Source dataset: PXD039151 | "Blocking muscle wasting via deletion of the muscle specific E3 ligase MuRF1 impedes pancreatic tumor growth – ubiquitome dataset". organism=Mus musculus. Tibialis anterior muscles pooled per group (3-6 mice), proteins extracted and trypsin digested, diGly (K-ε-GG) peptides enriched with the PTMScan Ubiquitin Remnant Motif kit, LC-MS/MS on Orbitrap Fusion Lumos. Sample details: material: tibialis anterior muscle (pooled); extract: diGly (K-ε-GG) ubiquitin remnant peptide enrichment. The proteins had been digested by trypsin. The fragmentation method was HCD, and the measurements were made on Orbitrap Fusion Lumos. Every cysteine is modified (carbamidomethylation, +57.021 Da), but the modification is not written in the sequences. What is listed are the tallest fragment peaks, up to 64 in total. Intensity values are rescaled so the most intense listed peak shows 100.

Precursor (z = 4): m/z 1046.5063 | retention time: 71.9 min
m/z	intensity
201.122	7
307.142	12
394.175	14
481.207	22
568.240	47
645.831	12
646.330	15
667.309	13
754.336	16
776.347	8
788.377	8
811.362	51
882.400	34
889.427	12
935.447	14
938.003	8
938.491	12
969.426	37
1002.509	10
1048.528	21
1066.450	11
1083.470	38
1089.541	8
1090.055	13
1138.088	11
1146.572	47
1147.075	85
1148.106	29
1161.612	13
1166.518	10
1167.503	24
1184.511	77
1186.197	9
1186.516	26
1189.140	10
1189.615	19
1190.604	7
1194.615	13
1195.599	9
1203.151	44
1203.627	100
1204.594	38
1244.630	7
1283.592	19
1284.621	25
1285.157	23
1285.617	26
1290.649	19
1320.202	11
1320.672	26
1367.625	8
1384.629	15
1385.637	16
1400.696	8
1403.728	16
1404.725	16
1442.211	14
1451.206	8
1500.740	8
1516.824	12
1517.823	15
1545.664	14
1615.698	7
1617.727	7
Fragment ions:
m/z 307.14: y2 +CK
m/z 394.18: y3 +S
m/z 481.21: y4 +S
m/z 568.24: y5 +S
m/z 667.31: y6 +V
m/z 754.34: y7 +S
m/z 811.36: y8 +G
m/z 882.40: y9 +A
m/z 969.43: y10 +S
m/z 1083.47: y11 +N
m/z 1184.51: y12 +T
m/z 1283.59: y13 +V
m/z 1384.63: y14 +T
m/z 1615.70: y16 +AC
m/z 201.12: b2 +LS
m/z 788.38: b7
m/z 935.45: b8 +F
m/z 1048.53: b9 +I
m/z 1161.61: b10 +L
m/z 1290.65: b11 +E
m/z 645.83: b11²⁺
m/z 1403.73: b12 +I
m/z 1516.82: b13 +L
m/z 938.00: b16²⁺ +KTE
m/z 1146.57: b21²⁺
m/z 1066.45: y11-NH3
m/z 1166.52: y12-H2O
m/z 1167.50: y12-NH3
m/z 1367.63: y14-NH3
m/z 1138.09: b21-NH3²⁺
m/z 1194.62: b22-NH3²⁺
m/z 1442.21: b26-NH3²⁺
m/z 646.33: b11²⁺ 13C
m/z 1147.08: b21²⁺ 13C
m/z 1385.64: y14 13C
m/z 1404.73: b12 13C
m/z 1517.82: b13 13C
Candidate: LSSNKEEFILEILKTETSDGGLYACTVTNSAGSVSSSCK, 0.99
Modified residues: only the fixed ones
Chemical formula: C176H288N46O67S2
Calculated mass: 4181.9984 Da
Error: -0.6 ppm
Matched intensity: 61%
Bond coverage: 24 of 38
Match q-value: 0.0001
Protein's organism: Mus musculus